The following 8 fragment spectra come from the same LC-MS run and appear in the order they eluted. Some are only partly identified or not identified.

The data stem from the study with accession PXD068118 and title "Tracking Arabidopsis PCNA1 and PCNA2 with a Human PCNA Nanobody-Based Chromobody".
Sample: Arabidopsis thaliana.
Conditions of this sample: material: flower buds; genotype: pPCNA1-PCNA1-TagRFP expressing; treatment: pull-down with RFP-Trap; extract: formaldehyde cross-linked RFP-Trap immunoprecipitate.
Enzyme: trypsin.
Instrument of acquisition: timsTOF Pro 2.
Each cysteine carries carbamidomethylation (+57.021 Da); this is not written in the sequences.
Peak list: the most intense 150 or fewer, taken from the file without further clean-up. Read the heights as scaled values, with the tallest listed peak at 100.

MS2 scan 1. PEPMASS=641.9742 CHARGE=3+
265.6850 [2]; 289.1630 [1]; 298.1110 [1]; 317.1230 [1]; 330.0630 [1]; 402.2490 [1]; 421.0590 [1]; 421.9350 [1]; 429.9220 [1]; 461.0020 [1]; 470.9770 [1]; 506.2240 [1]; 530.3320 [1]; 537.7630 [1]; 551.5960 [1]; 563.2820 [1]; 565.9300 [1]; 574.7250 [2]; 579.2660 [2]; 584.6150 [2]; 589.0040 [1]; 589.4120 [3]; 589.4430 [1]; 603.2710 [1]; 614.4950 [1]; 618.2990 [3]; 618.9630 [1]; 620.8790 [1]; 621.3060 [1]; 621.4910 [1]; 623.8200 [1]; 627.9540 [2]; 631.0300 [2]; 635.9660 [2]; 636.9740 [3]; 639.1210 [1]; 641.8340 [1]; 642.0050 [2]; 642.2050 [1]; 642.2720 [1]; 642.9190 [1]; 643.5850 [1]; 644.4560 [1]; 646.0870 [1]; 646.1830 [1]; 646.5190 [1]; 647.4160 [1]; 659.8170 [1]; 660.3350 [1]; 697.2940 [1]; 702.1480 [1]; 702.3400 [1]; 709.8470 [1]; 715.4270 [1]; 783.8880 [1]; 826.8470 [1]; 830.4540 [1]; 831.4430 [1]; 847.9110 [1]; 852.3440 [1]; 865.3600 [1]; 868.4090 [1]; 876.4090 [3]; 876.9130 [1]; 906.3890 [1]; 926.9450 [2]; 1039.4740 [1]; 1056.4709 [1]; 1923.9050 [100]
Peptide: ATGEFTKDENDAN(deam)KLNR
Estimated confidence: 0.50
Next best: ATGEFTKDEN(deam)DANKLNR, 0.30
Positional isomers that this scan does not fully resolve.
Fragment assignments (top candidate): y2 (289.16) | y3 (402.25) | b5 (506.22) | y4 (530.33) | y9++ (537.76) | y15+++ (584.62) | y16+++ (618.30) | parent-H2O+++ (635.97) | y12++ (709.85) | y7 (831.44) | y14++ (847.91) | y15++ (876.41) | y15++ 13C (876.91) | y16++ (926.95) | parent (1923.91)

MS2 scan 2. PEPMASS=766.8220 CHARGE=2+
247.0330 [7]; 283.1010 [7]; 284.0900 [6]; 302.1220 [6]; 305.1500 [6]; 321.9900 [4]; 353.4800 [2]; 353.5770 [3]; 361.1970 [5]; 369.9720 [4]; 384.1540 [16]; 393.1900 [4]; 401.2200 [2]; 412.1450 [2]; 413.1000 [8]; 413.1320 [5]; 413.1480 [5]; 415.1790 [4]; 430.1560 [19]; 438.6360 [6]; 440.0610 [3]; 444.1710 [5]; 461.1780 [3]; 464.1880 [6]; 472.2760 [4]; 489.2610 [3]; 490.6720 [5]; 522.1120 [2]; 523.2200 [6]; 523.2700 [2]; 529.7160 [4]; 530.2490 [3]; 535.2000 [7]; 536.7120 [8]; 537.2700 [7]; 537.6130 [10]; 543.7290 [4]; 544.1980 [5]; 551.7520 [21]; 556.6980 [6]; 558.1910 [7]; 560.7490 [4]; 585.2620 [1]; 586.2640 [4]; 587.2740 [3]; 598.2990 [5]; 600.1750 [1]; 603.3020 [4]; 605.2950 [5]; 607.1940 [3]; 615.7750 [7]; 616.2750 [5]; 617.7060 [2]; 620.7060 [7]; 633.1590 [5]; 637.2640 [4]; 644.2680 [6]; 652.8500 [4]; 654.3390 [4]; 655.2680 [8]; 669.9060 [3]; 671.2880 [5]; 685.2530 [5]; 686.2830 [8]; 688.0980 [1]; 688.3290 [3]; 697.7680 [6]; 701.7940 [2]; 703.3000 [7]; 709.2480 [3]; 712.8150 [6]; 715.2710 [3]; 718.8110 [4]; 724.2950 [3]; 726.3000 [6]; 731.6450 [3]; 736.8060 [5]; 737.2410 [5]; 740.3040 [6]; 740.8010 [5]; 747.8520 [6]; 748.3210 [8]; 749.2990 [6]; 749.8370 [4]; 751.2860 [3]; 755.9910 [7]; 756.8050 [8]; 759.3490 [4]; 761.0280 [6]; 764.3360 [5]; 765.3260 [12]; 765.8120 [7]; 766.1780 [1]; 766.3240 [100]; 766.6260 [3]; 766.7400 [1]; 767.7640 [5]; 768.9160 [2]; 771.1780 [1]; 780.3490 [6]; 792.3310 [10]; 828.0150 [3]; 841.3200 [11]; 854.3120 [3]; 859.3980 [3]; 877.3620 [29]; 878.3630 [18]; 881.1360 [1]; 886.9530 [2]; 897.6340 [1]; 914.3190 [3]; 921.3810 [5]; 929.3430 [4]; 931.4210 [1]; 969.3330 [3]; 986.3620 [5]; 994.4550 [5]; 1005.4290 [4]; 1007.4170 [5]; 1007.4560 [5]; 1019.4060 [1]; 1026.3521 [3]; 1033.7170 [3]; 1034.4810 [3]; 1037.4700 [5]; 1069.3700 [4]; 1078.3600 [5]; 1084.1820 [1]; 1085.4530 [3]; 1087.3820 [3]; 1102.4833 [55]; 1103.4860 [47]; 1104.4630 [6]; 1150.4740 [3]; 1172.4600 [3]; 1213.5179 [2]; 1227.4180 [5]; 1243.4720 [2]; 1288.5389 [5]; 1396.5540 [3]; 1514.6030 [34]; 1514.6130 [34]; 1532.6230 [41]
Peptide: EN(deam)GQPQNCGGQWR with an M+1 precursor
Estimated confidence: 0.55
Fragment assignments: b3-H2O (284.09) | y2 (361.20) | b4-H2O (412.15) | b4-NH3 (413.13) | b4 (430.16) | y3 (489.26) | y9++ (551.75) | y5-NH3 (586.26) | y5 (603.30) | y10++ (615.78) | y10++ 13C (616.28) | b6-H2O (637.26) | b6 (655.27) | y12++ (701.79) | parent++ (766.32) | y7 (877.36) | y7 13C (878.36) | b8 (929.34) | b9-NH3 (969.33) | b9 (986.36) | y8 (1005.43) | b10-NH3 (1026.35) | y9-NH3 (1085.45) | y9 (1102.48) | y9 13C (1103.49) | y10-NH3 (1213.52)

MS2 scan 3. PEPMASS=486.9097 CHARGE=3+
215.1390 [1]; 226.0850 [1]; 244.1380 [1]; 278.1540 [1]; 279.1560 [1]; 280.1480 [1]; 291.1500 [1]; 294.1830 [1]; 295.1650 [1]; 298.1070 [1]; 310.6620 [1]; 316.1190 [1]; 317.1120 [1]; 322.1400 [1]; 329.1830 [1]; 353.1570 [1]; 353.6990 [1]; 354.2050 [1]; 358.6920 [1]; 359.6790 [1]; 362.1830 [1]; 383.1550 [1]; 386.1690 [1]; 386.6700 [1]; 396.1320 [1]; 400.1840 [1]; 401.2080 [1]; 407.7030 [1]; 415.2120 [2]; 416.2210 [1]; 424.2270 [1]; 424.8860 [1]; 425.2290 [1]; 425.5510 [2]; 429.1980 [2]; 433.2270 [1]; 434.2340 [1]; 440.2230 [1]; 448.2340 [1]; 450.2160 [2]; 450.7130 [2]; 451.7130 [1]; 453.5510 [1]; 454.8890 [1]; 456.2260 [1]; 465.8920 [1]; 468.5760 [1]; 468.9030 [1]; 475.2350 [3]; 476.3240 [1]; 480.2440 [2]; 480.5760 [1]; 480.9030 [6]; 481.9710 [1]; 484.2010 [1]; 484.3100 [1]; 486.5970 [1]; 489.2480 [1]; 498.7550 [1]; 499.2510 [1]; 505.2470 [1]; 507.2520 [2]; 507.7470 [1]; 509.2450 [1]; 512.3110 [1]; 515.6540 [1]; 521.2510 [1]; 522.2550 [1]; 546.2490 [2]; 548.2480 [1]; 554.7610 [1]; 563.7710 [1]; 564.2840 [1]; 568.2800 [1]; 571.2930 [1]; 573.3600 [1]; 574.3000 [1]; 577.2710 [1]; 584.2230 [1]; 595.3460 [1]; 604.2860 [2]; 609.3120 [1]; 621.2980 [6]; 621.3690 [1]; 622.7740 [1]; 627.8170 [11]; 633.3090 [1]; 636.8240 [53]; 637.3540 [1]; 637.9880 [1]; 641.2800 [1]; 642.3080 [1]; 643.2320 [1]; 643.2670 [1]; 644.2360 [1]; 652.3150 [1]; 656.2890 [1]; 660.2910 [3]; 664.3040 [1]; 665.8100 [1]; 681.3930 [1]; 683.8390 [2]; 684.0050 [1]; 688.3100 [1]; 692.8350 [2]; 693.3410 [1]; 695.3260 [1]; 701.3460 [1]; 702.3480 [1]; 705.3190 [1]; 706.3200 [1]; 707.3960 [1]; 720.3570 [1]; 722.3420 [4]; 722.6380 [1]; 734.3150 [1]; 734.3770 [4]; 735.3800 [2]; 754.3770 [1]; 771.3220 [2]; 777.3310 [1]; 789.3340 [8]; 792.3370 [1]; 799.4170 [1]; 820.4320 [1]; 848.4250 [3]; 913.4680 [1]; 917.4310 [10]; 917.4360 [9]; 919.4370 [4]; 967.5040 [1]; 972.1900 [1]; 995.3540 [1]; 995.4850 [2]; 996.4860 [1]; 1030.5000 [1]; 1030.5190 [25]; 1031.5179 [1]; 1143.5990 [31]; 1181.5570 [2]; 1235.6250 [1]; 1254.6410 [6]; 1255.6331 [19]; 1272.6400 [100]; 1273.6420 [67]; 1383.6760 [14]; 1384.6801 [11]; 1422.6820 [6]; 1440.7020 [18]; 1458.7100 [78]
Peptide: unidentified

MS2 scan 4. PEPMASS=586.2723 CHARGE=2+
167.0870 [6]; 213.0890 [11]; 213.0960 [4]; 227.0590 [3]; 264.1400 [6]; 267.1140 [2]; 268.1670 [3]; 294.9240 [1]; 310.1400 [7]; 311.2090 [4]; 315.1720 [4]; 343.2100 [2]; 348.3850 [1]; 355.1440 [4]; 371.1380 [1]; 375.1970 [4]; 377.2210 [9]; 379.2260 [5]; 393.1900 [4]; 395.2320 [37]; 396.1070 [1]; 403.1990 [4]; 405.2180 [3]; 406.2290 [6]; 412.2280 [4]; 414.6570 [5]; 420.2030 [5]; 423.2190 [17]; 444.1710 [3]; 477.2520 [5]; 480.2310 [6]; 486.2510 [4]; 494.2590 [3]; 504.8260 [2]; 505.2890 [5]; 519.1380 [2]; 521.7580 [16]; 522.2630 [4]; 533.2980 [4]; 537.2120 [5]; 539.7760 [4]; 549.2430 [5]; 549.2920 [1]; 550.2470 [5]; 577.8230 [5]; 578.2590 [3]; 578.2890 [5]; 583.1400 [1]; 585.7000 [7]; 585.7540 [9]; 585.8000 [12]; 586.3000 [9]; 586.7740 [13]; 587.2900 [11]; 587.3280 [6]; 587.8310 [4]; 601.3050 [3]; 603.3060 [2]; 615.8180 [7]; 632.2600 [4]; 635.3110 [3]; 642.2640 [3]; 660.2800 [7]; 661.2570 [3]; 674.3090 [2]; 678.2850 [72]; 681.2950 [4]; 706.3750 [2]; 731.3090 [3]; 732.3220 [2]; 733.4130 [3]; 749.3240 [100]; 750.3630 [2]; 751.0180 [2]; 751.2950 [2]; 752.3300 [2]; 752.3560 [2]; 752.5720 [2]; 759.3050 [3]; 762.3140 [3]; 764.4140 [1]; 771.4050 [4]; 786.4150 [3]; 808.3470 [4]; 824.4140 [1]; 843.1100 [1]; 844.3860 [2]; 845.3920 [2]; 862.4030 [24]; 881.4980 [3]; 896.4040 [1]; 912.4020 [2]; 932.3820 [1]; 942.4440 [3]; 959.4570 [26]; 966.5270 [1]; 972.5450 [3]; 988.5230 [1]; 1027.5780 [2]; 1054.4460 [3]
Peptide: (+26)-EGPLAEENMR
Estimated confidence: 0.85
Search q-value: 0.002
Fragment assignments: b2 (213.09) | internal GPL (268.17) | b3 (310.14) | b4-H2O (405.22) | y3 (420.20) | b4 (423.22) | internal AEEN (444.17) | y8++ (480.23) | b5 (494.26) | y4 (549.24) | y5-H2O (660.28) | y5-NH3 (661.26) | y5 (678.29) | y6-H2O (731.31) | y6 (749.32) | b7 (752.36) | y7-H2O (844.39) | y7-H2O 13C (845.39) | y7 (862.40) | y8-NH3 (942.44) | y8 (959.46)

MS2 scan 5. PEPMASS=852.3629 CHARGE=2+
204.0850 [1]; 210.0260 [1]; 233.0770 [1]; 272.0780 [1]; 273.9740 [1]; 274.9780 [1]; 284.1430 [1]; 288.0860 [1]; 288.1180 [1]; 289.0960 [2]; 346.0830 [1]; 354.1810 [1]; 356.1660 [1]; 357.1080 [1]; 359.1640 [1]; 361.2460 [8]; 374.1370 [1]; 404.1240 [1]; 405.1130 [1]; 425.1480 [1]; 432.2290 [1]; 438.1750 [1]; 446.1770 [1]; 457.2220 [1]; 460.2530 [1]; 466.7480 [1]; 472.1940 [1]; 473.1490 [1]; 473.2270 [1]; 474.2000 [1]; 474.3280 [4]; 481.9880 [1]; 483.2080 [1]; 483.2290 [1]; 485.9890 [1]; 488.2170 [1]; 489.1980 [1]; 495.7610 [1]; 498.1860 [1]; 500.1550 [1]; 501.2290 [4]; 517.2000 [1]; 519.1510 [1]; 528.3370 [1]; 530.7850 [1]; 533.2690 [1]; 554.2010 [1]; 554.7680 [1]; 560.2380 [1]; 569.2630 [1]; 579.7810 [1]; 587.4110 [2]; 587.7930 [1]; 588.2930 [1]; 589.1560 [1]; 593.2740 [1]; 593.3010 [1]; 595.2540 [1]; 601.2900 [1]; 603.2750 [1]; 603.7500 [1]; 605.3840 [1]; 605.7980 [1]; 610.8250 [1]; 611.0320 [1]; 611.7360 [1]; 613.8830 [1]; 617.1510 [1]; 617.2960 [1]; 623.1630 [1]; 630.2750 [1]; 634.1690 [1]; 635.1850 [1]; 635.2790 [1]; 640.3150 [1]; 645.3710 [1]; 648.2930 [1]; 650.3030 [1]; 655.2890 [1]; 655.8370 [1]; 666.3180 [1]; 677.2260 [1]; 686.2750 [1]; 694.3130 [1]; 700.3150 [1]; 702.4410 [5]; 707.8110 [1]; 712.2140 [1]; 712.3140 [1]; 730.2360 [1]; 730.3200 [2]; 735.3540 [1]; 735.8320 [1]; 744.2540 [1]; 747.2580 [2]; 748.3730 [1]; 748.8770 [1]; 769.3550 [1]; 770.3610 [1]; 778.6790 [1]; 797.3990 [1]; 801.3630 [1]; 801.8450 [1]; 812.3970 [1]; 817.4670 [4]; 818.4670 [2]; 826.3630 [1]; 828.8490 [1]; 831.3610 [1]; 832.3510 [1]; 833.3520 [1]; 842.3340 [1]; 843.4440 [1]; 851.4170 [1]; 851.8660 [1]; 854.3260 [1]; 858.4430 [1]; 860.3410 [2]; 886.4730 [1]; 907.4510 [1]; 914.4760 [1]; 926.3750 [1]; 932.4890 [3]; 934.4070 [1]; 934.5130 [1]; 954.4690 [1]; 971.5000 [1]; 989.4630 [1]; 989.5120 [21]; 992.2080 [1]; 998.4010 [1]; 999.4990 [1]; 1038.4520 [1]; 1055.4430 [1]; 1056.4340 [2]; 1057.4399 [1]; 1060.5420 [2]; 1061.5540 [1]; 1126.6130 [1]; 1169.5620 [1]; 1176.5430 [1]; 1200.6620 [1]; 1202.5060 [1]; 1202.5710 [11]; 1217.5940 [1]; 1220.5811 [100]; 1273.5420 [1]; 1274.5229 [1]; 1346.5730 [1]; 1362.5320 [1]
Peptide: SEAAAAFGN(deam)DGCYLEK
Estimated confidence: 0.35
Fragment assignments: b3 (288.12) | b6-H2O (483.23) | b6 (501.23) | b7 (648.29) | y5-H2O (694.31) | y6 (769.36) | y6 13C (770.36) | y9 (1056.43) | y9 13C (1057.44) | y11 (1274.52)

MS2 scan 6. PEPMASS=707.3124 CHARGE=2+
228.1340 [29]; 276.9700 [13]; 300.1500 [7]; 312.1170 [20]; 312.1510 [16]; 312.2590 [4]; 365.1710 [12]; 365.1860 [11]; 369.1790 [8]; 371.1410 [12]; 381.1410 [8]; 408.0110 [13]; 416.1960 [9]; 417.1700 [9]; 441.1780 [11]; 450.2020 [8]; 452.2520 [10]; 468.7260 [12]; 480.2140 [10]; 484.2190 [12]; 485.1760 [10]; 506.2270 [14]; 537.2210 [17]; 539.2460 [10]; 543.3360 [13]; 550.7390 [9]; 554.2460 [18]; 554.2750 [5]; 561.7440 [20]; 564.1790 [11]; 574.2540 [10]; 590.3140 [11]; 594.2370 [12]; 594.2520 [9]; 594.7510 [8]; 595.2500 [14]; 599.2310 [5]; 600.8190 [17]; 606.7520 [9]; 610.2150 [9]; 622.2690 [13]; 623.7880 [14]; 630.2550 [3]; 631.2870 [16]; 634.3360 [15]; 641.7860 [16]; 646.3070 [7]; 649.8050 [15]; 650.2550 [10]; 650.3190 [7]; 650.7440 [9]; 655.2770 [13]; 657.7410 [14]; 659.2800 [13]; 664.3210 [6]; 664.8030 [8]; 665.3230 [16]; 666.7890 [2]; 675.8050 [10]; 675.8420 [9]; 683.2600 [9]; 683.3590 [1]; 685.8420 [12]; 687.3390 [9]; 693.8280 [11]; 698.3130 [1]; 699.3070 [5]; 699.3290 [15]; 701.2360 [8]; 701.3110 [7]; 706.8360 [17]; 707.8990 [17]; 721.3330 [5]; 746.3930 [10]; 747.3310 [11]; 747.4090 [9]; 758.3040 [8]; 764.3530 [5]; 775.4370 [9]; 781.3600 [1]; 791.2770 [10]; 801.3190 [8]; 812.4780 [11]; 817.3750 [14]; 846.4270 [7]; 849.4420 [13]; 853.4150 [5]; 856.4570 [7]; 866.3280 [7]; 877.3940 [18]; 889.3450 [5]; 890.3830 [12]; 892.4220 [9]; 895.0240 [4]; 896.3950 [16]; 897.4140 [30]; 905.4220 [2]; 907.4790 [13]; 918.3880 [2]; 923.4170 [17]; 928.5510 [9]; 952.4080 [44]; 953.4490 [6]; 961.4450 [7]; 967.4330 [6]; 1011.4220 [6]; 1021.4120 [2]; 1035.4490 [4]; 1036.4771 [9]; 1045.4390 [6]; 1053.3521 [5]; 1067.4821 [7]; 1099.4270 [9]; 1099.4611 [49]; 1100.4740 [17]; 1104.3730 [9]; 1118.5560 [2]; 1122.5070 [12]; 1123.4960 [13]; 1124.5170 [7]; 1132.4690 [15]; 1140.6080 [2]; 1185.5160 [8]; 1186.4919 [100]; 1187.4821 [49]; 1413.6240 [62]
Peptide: NLSM(ox)GMNLGN(deam)MSK
Estimated confidence: 0.95
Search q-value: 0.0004
Fragment assignments: b2 (228.13) | y3 (365.19) | internal GMNL (416.20) | y4 (480.21) | y12-NH3++ (641.79) | y6 (650.32) | parent-H2O++ (698.31) | y7-NH3 (747.33) | y7 (764.35) | b8 (877.39) | y10 (1099.46) | y10 13C (1100.47) | y11 (1186.49) | parent (1413.62)

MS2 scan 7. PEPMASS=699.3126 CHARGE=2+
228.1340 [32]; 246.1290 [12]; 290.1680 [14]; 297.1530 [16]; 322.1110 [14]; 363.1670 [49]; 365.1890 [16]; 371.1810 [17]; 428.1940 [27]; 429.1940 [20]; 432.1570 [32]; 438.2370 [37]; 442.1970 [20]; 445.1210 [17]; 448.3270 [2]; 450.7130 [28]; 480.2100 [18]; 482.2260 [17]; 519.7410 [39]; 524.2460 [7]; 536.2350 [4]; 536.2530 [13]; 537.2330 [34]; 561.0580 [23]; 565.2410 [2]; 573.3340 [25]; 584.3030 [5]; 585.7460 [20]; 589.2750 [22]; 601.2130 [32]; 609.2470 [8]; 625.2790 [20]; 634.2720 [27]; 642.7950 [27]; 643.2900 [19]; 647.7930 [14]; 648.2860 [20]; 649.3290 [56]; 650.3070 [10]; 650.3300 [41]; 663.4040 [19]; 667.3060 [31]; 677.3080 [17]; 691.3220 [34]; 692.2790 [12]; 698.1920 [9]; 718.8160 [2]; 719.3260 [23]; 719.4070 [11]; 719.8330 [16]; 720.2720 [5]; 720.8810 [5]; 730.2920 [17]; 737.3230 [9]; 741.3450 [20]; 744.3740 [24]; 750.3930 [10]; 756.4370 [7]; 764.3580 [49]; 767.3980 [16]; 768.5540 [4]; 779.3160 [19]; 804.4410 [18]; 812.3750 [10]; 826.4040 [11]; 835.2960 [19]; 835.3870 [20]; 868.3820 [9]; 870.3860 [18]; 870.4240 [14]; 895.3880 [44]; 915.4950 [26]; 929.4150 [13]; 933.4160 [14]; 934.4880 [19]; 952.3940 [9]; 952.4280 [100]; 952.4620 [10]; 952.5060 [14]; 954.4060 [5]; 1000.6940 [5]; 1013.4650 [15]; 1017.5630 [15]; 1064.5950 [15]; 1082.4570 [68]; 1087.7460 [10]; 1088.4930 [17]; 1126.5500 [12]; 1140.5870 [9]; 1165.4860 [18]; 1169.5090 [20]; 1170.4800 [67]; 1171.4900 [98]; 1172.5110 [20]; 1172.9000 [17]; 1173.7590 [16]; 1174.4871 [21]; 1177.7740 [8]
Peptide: NLSMGMNLGN(deam)MSK
Estimated confidence: 0.80
Next best: NLSMGMN(deam)LGNMSK, 0.15
Positional isomers that this scan does not fully resolve.
Fragment assignments (top candidate): b2 (228.13) | b3-H2O (297.15) | y3 (365.19) | b4-H2O (428.19) | y4 (480.21) | y5 (537.23) | y11++ (585.75) | b6 (634.27) | y6 (650.31) | b7-H2O (730.29) | y7 (764.36) | y8 (895.39) | y9 (952.43) | y11 (1170.48)

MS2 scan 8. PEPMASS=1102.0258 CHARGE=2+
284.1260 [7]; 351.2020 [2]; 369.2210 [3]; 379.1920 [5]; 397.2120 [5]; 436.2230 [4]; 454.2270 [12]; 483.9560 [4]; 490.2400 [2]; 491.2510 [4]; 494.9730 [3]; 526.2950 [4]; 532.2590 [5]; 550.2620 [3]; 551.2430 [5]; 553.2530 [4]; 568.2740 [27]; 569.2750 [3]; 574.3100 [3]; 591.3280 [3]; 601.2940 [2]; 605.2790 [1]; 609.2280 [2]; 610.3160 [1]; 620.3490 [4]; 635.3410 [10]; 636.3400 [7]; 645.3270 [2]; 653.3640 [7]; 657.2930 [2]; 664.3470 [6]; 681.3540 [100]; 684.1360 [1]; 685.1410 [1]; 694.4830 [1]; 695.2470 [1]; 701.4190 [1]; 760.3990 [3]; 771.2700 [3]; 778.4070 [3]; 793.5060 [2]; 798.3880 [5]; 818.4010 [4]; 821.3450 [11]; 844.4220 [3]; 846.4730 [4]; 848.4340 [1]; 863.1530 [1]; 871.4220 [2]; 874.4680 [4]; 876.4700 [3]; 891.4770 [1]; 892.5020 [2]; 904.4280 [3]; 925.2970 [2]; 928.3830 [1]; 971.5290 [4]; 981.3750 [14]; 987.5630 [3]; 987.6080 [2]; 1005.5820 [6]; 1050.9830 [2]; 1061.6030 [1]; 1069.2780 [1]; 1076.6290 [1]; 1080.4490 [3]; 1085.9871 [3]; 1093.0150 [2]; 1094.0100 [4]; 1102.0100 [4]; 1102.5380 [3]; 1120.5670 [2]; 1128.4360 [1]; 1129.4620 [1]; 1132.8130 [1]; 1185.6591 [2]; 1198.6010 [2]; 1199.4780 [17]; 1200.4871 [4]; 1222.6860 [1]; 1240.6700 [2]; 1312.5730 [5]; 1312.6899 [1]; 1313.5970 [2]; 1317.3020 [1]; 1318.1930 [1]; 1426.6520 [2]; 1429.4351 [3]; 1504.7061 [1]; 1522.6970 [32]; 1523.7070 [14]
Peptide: (+26)-EGALGNIPIIAFCDTDSPMR
Estimated confidence: 0.90
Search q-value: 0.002
Fragment assignments: b3 (284.13) | b4-H2O (379.19) | b4 (397.21) | b5-H2O (436.22) | b5 (454.23) | y4 (490.24) | b6-H2O (550.26) | b6-NH3 (551.24) | b6 (568.27) | b6 13C (569.28) | y5 (605.28) | a7 (653.36) | b7 (681.35) | b8-H2O (760.40) | b8 (778.41) | y14++ (818.40) | y7 (821.35) | b9-NH3 (874.47) | b9 (891.48) | y8 (981.38) | b10-NH3 (987.56) | parent-H2O++ (1093.02) | y9 (1128.44) | y10 (1199.48) | y10 13C (1200.49) | b12 (1222.69) | y11 (1312.57) | y13-H2O (1504.71) | y13 (1522.70) | y13 13C (1523.71)